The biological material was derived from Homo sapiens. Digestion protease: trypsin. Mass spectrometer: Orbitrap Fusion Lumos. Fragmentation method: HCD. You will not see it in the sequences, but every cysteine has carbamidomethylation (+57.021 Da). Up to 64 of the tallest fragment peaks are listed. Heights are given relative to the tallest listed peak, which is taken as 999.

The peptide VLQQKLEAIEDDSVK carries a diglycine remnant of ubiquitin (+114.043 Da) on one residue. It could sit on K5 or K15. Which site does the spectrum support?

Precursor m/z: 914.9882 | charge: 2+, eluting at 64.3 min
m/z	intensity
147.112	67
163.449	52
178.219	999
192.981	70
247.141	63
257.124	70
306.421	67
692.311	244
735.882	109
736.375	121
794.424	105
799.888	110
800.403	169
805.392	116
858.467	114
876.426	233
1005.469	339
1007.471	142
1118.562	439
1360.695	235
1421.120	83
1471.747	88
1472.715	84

Modified at K5: VLQQK[GG]LEAIEDDSVK. K5, not K15, is consistent with y6 at 692.311, y9 at 1005.469 and y10 at 1118.562.

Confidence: 99%
Fragment assignments:
1118.562: y10
1005.469: y9
692.311: y6
1360.695: y11
876.426: y8
800.403: y13-NH3²⁺
736.375: y12-NH3²⁺
805.392: y7
735.882: y12-H2O²⁺
1471.747: y12-NH3
257.124: QQ internal
147.112: y1